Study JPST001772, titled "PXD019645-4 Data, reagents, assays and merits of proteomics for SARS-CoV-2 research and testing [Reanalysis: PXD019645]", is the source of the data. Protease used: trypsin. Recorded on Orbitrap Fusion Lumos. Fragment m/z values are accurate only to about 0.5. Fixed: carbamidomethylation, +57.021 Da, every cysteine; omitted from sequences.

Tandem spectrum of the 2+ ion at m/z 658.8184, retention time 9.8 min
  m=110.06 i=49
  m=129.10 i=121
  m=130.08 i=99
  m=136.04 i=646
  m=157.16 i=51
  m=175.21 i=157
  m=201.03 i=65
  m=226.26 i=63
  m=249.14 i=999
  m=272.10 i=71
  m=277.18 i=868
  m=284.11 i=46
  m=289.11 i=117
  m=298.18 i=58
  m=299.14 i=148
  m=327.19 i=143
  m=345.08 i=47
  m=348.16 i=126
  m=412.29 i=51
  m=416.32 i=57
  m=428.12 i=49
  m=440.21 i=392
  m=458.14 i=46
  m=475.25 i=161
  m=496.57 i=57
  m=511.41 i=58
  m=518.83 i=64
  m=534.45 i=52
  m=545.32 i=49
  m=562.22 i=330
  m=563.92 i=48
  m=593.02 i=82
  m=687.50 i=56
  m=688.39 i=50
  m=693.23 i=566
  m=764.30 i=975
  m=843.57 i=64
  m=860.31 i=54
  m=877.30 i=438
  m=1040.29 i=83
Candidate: IYYLAMSGENR [0.99]
Formula: C58H89N15O18S
Intensity explained: 79%
Cleavages seen: 8 of 10
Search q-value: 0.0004
Measured neutral mass: 1315.622 Da
Residues whose order the peaks leave open: I1-Y2, G8-E9
Annotation:
- 136.04: Y immonium
- 157.16: y_1-H2O
- 175.21: y_1
- 249.14: a_2
- 272.10: y_2-NH3
- 277.18: b_2
- 289.11: y_2
- 412.29: a_3
- 440.21: b_3
- 458.14: y_4-NH3
- 475.25: y_4
- 545.32: y_5-NH3
- 562.22: y_5
- 693.23: y_6
- 764.30: y_7
- 860.31: y_8-NH3
- 877.30: y_8
- 1040.29: y_9